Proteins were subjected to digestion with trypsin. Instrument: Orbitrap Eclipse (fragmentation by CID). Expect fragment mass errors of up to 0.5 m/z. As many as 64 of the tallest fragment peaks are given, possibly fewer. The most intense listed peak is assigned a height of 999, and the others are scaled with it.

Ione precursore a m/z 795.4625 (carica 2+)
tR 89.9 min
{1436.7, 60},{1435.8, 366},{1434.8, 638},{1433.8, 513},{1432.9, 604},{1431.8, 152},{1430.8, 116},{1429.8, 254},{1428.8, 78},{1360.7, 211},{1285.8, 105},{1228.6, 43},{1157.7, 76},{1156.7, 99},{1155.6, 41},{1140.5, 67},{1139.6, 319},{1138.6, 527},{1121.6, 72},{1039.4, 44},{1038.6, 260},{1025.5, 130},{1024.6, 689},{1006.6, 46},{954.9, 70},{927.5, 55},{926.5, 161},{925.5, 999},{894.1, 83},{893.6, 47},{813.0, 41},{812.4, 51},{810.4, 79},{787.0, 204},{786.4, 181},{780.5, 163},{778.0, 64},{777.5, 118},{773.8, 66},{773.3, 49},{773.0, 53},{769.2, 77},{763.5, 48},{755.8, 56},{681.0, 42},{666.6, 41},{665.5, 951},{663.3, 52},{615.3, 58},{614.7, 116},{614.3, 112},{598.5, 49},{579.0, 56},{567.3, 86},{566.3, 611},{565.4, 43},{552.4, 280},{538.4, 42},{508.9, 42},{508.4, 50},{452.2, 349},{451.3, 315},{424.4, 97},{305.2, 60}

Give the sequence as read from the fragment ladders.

Precursor m/z 795.4625 at 2+ works out to 1588.910 Da neutral mass.

We read the y series from the C-terminus, starting from water plus a proton (19.018):
y1 451.3: +432.3 = K(+304.21)
y2 552.4: +101.1 = T
y3 665.5: +113.1 = L/I
y4 780.5: +115.0 = D
y6 1024.6: +244.1 = a mass that would fit D + E, or F + P, or L/I + M, or M(+15.99) + P
y7 1138.6: +114.0 = N
Step from the last y ion to MH+: 451.3 = F with the terminal +304.21

b fragments, read from the N-terminus, starting with one proton (1.007):
b1 452.2: +451.2 = F with the terminal +304.21
b2 566.3: +114.1 = N
b3 663.3: +97.0 = P
b4 810.4: +147.1 = F
b5 925.5: +115.1 = D
b6 1038.6: +113.1 = L/I
Remaining mass between the last b ion and MH+ - H2O: 533.3 = a mass that would fit K(+304.21) + T

The matching sequence is [TMTpro]-FNPFDLTK[TMTpro], which has a calculated mass of 1588.911 Da. The mass differences alone cannot distinguish L from I.

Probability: 0.99
Fragment ions: {"y1": 451.3, "y2": 552.4, "y3": 665.5, "y4": 780.5, "y6": 1024.6, "y7": 1138.6, "b1": 452.2, "b2": 566.3, "b3": 663.3, "b4": 810.4, "b5": 925.5, "b6": 1038.6, "y4-NH3": 763.5, "y6-H2O": 1006.6, "a1": 424.4, "a2": 538.4, "parent-H2O²⁺": 786.4, "b2 13C": 567.3, "y3 13C": 666.6, "b5 13C": 926.5, "y6 13C": 1025.5, "b6 13C": 1039.4}